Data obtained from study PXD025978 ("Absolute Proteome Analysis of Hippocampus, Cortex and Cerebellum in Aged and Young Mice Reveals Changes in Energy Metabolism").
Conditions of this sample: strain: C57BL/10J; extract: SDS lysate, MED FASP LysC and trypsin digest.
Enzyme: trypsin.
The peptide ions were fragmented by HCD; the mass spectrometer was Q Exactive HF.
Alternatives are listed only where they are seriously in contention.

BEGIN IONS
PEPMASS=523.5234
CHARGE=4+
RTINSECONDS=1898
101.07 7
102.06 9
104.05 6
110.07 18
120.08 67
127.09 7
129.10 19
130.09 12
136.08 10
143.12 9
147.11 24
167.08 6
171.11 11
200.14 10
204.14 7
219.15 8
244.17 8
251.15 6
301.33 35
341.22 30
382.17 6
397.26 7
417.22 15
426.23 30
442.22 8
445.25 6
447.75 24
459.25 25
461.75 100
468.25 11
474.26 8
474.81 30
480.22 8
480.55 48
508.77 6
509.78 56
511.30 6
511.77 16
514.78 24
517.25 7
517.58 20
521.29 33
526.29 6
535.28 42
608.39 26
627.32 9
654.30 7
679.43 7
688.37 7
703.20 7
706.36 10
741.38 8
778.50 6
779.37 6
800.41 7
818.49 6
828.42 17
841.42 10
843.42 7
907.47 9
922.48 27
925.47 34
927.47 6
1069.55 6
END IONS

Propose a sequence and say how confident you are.
1) VQRHVSSGAFPPSTNEHLK (firm, 99%)

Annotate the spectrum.
101.07 = imm Q | 102.06 = imm E | 110.07 = imm H | 120.08 = imm F | 129.10 = y1-18 | 130.09 = y1-17 | 147.11 = y1 | 200.14 = a2 | 251.15 = internal-HL | 397.26 = y3 | 417.22 = b8-18(2+) | 426.23 = b8(2+) | 461.75 = b9(2+) | 511.77 = y9(2+) | 535.28 = b10(2+) | 741.38 = y6 | 828.42 = y7 | 907.47 = y8-18 | 922.48 = b9 | 925.47 = y8 | 1069.55 = b10

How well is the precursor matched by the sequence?
m/z (calc) = 523.5237; error = -0.6 ppm.